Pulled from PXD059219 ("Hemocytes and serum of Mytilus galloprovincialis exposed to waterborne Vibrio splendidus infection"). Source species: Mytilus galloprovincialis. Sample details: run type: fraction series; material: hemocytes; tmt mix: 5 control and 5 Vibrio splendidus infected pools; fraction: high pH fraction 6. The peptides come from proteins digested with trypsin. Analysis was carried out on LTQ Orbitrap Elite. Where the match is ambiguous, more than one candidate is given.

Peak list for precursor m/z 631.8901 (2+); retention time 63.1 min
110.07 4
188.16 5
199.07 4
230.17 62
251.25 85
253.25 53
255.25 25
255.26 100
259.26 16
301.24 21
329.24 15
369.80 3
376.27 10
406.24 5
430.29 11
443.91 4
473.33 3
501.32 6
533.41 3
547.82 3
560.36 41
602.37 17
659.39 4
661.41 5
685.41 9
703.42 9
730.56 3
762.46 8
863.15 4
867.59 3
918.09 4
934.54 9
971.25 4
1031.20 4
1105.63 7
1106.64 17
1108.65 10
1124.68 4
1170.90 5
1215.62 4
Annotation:
mz,ion
376.27,y1
560.36,y3
661.41,y4
762.46,y5
934.54,y7
329.24,b1
430.29,b2
501.32,b3
602.37,b4
703.42,b5
685.41,b5-H2O
301.24,a1
473.33,a3
230.17,cleaved tag
Candidate peptides:
1. (tmt)-VTATTPSK(tmt) (0.99)
Mods: a TMT 6/10/11-plex tag on the N-terminus and a TMT 6/10/11-plex tag on K8 | Theoretical neutral mass: 1261.7647 Da | Mass error: +0.7 ppm | Bond coverage: 6 of 7 | Precursor neutral mass: 1261.766 Da | Residues whose order the peaks leave open: P6-S7